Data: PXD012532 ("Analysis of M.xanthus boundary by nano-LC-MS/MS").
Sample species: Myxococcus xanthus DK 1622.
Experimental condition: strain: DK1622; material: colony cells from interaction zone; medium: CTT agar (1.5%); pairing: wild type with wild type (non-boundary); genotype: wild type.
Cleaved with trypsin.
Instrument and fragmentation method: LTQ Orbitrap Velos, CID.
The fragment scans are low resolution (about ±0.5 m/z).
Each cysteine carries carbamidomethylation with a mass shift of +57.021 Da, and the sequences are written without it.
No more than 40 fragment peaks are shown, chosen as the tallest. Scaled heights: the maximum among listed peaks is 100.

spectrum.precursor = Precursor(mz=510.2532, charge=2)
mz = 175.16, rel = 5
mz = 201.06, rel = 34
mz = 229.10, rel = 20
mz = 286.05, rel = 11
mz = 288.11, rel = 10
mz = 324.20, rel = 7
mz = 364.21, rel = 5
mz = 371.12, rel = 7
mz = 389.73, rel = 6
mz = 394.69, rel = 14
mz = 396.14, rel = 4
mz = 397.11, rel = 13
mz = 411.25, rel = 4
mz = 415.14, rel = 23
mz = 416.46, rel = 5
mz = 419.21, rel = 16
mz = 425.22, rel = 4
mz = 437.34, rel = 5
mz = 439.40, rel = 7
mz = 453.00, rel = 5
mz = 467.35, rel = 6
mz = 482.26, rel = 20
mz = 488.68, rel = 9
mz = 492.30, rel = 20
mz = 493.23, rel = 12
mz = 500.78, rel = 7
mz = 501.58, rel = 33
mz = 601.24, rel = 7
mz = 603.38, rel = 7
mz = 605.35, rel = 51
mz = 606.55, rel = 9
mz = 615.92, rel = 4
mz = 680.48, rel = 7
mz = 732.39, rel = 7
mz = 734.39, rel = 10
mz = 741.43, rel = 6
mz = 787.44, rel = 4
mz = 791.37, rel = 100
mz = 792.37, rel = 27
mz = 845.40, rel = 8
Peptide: DLGEWMIR
Certainty: 0.99
Modifications: none
Chemical formula: C45H70N12O13S
Backbone bonds with an ion: 6 of 7
Protein: Thioester reductase (TE) domain-containing protein (MXAN_5389, Q1D1D7)
Protein positions: 243-250
Protein's organism: Myxococcus xanthus
Order not fixed by the main ion series: D1-L2
Fragment assignments: 175.16 = y1, 201.06 = a2, 229.10 = b2, 286.05 = b3, 288.11 = y2, 396.14 = y6^2, 397.11 = b4-H2O, 415.14 = b4, 419.21 = y3, 501.58 = prec-H2O^2, 601.24 = b5, 605.35 = y4, 732.39 = b6, 734.39 = y5, 791.37 = y6, 792.37 = y6 isotope, 845.40 = b7